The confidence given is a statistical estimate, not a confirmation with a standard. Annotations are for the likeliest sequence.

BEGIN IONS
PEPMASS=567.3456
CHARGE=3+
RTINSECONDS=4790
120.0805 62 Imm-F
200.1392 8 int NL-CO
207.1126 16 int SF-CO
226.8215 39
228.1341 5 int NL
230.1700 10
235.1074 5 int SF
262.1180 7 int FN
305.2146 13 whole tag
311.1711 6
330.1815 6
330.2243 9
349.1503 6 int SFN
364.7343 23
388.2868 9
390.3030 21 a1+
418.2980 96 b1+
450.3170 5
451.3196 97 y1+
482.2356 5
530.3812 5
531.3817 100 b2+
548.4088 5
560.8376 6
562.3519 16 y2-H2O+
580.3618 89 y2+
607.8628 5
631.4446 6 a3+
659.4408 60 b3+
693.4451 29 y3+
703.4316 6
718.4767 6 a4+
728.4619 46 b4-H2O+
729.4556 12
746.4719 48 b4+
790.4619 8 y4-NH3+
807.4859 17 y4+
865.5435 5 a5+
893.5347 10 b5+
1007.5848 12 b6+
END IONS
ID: (tmtpro)-IIQSFNLEK(tmtpro) (0.99)
Elemental formula: C66[13C]14H132N14[15N]4O21
Calculated mass: 1699.0166 Da
Cleavages seen: 8 of 8
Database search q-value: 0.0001
Taxon: Bdellovibrio bacteriovorus
Observed mass: 1699.015 Da

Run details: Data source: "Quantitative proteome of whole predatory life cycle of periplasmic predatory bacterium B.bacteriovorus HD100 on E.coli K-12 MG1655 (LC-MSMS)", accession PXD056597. Derived from Bdellovibrio bacteriovorus HD100. Conditions of this sample: strain: HD100 and K-12 MG1655; material: cell pellet; genotype: wild type; medium: Ca/HEPES buffer. Protein cleavage by trypsin. Acquisition instrument: Orbitrap Fusion Lumos.